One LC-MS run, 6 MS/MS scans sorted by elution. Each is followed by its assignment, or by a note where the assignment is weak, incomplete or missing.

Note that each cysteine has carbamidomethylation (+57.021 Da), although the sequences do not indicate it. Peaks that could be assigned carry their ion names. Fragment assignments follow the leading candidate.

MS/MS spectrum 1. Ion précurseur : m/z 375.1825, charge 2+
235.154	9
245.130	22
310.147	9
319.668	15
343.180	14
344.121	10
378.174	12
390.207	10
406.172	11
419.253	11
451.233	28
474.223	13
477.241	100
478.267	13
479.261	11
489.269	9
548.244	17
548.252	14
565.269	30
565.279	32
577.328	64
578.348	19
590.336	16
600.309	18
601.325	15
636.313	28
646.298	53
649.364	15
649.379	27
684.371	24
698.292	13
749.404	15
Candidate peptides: none found
Neutral mass: 748.350 Da

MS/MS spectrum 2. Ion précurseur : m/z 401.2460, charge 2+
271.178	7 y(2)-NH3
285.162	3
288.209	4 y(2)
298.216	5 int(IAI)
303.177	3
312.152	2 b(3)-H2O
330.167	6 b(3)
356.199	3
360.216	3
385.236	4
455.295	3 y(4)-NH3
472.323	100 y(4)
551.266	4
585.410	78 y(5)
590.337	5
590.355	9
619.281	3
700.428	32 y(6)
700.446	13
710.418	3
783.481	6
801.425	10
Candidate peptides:
  TDIAILR (0.80)
Neutral mass: 800.477 Da

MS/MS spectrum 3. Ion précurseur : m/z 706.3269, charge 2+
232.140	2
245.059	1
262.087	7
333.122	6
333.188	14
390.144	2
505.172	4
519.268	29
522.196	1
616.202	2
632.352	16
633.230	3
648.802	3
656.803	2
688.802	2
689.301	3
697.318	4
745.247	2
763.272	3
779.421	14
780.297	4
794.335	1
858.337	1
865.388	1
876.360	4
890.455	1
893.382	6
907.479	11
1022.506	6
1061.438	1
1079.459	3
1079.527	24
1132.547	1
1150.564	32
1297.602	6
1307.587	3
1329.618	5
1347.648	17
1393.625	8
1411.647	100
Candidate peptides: unidentified
Neutral mass: 1410.639 Da

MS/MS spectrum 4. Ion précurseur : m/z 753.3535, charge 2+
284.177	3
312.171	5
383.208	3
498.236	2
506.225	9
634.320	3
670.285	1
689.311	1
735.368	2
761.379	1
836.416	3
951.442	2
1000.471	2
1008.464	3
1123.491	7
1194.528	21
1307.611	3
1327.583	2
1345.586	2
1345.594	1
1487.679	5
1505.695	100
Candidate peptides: not identified
Neutral mass: 1504.692 Da

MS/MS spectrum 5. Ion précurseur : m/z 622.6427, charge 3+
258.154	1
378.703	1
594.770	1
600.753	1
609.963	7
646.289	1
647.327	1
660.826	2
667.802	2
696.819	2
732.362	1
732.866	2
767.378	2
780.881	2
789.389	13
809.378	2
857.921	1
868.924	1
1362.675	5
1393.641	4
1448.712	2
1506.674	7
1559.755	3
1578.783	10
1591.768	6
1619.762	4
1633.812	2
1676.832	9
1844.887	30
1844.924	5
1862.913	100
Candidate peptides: no reliable match
Neutral mass: 1864.906 Da

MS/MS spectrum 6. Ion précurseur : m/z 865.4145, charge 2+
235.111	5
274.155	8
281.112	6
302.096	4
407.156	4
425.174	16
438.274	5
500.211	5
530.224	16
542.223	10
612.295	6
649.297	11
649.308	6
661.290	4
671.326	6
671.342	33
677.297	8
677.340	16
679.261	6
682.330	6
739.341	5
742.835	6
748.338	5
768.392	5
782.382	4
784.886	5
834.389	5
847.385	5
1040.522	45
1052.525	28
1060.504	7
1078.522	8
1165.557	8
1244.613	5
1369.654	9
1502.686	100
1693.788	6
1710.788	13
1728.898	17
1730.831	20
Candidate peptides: no confident match
Neutral mass: 1728.814 Da

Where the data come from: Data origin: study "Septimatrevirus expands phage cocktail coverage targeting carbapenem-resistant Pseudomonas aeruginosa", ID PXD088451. Septimatrevirus and Pbunavirus phages were isolated and characterized for host range against carbapenem-resistant Pseudomonas aeruginosa, cytotoxicity and cocktail stability. Proteomics was used to characterize a purified phage preparation (virion proteins); a single run is deposited. Enzyme: trypsin. Instrument = timsTOF HT.